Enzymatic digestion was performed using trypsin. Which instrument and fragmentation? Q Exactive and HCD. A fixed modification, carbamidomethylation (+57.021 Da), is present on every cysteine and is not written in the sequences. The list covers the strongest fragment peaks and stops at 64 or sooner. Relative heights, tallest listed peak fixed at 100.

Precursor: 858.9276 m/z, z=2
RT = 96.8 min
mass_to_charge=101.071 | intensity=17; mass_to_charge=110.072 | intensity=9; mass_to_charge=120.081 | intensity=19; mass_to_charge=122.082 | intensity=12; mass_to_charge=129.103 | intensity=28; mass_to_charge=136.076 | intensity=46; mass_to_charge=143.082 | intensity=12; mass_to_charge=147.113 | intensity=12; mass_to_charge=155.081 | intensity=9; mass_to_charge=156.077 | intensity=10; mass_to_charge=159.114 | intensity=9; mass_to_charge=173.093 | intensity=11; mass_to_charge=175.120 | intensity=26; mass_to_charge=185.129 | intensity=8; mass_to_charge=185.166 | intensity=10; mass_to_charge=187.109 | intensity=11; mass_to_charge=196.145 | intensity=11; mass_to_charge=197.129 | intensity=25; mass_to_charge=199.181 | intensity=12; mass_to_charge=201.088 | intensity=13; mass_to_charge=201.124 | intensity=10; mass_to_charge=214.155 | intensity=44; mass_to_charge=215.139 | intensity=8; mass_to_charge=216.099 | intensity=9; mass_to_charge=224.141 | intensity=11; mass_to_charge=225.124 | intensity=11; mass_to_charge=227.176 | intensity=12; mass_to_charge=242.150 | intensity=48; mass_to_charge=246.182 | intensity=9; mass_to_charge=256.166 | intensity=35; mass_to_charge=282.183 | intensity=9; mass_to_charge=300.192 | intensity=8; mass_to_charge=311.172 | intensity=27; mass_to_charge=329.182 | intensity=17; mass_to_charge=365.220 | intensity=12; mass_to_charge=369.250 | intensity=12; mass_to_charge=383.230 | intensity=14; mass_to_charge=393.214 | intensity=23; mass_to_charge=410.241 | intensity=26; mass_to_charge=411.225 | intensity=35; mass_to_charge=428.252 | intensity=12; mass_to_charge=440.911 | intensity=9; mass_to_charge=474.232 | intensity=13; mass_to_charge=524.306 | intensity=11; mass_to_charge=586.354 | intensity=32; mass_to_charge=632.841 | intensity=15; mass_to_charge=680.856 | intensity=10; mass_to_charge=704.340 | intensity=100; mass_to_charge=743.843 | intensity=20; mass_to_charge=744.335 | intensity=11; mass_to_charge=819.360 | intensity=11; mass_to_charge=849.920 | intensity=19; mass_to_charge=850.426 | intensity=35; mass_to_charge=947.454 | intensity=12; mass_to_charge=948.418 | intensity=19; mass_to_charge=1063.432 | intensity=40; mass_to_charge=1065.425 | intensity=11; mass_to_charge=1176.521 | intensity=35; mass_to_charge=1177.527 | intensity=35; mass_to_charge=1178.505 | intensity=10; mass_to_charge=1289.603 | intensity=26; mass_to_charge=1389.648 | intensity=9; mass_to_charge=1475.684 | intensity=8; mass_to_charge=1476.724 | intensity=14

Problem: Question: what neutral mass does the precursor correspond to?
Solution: 1715.841 Da, calculated as (m/z − 1.00728) × 2.

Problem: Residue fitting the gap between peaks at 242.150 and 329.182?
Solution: gap=87.032; residue=serine (S); residue mass=87.032

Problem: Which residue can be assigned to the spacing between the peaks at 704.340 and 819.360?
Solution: They sit 115.020 apart, and that matches aspartate (D) (residue mass 115.027).

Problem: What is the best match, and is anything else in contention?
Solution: QLSVLLDEDPATMER
Posterior probability: 99%

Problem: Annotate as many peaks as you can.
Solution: 175.120 [y1]; 704.340 [y6]; 819.360 [y7]; 948.418 [y8]; 1063.432 [y9]; 1176.521 [y10]; 1289.603 [y11]; 1475.684 [y13]; 242.150 [b2]; 329.182 [b3]; 428.252 [b4]; 224.141 [b2-H2O]; 225.124 [b2-NH3]; 311.172 [b3-H2O]; 410.241 [b4-H2O]; 411.225 [b4-NH3]; 524.306 [b5-NH3]; 101.071 [a1]; 214.155 [a2]; 849.920 [p-H2O²⁺]; 850.426 [p-NH3²⁺]; 155.081 [internal AT-H2O]; 159.114 [internal SV-CO]; 173.093 [internal AT]; 187.109 [internal SV]; 199.181 [internal LL-CO]; 201.124 [internal LS]; 227.176 [internal LL]; 282.183 [internal LSV-H2O]; 300.192 [internal LSV]; 1177.527 [y10 isotope]